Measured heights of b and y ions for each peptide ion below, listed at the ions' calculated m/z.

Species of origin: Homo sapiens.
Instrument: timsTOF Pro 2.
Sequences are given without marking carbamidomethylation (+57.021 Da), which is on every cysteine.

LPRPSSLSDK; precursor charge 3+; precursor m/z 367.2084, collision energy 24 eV
  262.140 | 22 [y2]
  349.172 | 100 [y3]
  493.767 | 69 [y9²⁺]
  551.330 | 11 [b5]
  638.362 | 26 [b6]
  733.373 | 31 [y7]

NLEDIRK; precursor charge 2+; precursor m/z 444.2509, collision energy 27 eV
  303.214 | 28 [y2]
  357.177 | 15 [b3]
  416.298 | 100 [y3]
  531.325 | 27 [y4]
  660.367 | 90 [y5]
  741.389 | 11 [b6]
  773.452 | 4 [y6]

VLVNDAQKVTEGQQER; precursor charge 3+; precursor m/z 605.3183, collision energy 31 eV
  213.160 | 43 [b2]
  312.228 | 19 [b3]
  426.271 | 30 [b4]
  432.220 | 25 [y3]
  537.781 | 19 [y9²⁺]
  541.298 | 41 [b5]
  560.279 | 44 [y4]
  601.810 | 54 [y10²⁺]
  617.300 | 73 [y5]
  637.328 | 67 [y11²⁺]
  694.842 | 16 [y12²⁺]
  746.343 | 27 [y6]
  751.863 | 93 [y13²⁺]
  801.398 | 55 [y14²⁺]
  847.390 | 46 [y7]
  857.940 | 78 [y15²⁺]
  946.459 | 100 [y8]
  1074.554 | 31 [y9]
  1202.612 | 16 [y10]

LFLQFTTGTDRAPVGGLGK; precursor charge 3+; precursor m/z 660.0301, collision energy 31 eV
  261.160 | 36 [b2]
  427.764 | 36 [y9²⁺]
  502.302 | 100 [b4]
  564.312 | 55 [y12²⁺]
  627.382 | 26 [y7]
  665.360 | 65 [y14²⁺]
  738.894 | 56 [y15²⁺]
  802.923 | 16 [y16²⁺]
  851.466 | 18 [b7]
  859.465 | 15 [y17²⁺]
  1228.664 | 10 [y13]

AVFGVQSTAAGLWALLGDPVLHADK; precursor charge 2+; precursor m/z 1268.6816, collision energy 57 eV
  375.203 | 100 [b4]
  583.320 | 79 [y5]
  602.330 | 70 [b6]
  779.441 | 75 [y7]
  1177.658 | 54 [y11]
  1434.774 | 20 [y13]
  1472.790 | 46 [b15]

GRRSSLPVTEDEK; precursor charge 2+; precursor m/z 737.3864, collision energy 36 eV
  276.155 | 38 [y2]
  391.182 | 100 [y3]
  621.273 | 49 [y5]
  720.341 | 49 [y6]
  1083.591 | 23 [b10]
  1198.617 | 38 [b11]
  1327.660 | 23 [b12]

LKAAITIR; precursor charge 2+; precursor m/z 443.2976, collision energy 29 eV
  242.186 | 3 [b2]
  288.203 | 8 [y2]
  389.251 | 15 [y3]
  502.335 | 29 [y4]
  573.372 | 32 [y5]
  598.392 | 7 [b6]
  644.409 | 100 [y6]
  711.476 | 3 [b7]
  772.504 | 3 [y7]

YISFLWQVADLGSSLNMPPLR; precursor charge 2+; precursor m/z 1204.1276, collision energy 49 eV
  385.256 | 100 [y3]
  482.309 | 62 [y4]
  511.255 | 54 [b4]
  624.339 | 18 [b5]
  810.419 | 70 [b6]
  840.476 | 54 [y7]
  1223.609 | 51 [b10]
  1299.673 | 69 [y12]
  1370.710 | 15 [y13]

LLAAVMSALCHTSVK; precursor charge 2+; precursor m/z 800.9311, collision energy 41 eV
  298.213 | 43 [b3]
  369.250 | 100 [b4]
  468.318 | 67 [b5]
  599.359 | 38 [b6]
  844.435 | 50 [y7]
  1133.544 | 16 [y10]
  1232.613 | 41 [y11]
  1374.687 | 13 [y13]